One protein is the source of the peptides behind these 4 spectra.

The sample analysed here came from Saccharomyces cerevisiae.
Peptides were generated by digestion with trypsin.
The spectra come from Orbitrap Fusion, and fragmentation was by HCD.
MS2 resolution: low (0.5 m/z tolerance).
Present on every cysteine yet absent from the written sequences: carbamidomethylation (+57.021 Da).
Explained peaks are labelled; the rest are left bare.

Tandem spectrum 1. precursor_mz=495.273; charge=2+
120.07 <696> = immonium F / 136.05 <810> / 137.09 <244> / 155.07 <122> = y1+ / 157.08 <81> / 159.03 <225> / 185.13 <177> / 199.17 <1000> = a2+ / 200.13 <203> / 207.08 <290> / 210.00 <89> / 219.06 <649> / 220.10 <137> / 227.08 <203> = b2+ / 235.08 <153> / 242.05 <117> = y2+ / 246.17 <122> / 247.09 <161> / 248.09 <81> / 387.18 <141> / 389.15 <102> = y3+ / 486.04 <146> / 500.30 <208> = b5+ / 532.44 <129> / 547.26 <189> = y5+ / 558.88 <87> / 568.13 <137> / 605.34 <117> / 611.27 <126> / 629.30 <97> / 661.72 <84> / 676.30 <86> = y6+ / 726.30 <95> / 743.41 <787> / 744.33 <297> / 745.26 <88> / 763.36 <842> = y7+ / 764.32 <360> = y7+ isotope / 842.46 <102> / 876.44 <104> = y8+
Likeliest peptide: LISEGTFSK(+8.01)
Certainty: near certain

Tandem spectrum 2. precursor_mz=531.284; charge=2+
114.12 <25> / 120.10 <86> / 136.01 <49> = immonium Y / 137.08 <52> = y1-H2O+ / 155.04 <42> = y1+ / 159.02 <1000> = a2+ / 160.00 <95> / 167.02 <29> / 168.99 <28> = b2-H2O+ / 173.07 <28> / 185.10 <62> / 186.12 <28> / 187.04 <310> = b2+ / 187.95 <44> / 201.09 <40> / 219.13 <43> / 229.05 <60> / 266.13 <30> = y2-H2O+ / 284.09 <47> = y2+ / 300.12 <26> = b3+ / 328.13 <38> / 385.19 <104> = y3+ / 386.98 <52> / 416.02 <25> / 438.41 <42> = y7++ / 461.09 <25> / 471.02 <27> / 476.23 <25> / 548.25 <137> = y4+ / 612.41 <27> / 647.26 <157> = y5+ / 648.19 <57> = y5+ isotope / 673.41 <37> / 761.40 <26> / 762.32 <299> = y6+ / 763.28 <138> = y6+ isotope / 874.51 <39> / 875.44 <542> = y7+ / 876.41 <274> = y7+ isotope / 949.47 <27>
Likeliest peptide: SVIDVYTEK(+8.01)
Certainty: near certain

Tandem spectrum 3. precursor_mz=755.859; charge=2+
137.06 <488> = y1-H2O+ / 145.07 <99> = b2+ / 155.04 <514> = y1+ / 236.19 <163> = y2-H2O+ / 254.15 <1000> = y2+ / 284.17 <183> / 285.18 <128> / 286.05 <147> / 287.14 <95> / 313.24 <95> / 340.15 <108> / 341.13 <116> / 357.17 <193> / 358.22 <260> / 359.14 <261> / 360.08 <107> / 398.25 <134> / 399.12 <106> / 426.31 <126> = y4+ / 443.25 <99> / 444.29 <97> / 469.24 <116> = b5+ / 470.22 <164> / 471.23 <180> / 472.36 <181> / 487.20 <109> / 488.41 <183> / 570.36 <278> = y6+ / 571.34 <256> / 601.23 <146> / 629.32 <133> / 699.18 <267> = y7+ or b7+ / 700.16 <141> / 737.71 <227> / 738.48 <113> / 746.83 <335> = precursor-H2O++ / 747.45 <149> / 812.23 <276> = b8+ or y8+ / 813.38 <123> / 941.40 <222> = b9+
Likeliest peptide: GSSAR(+10.01)DDIEGSGDVK(+8.01)
Certainty: near certain

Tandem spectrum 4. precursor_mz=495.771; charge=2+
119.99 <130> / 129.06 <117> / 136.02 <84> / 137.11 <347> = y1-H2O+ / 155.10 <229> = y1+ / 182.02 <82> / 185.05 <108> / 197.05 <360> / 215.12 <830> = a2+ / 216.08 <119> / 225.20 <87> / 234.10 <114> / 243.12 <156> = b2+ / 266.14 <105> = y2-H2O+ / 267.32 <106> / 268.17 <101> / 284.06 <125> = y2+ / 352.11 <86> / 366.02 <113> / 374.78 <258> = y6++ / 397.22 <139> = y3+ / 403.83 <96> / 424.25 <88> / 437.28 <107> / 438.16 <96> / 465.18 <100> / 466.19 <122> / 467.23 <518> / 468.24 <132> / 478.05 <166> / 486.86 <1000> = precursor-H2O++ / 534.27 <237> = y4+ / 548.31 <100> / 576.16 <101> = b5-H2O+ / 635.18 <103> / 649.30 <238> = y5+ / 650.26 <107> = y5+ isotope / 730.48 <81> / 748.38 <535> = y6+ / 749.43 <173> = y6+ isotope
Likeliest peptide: EIVDHLEK(+8.01)
Certainty: near certain

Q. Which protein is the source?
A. 2-oxoglutarate dehydrogenase, mitochondrial (KGD1, P20967).

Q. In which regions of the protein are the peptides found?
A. EIVDHLEK (199-206), GSSARDDIEGSGDVK (329-343), SVIDVYTEK (530-538), LISEGTFSK (539-547).

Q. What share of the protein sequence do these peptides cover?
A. The covered part amounts to 41 of 1014 residues (4%).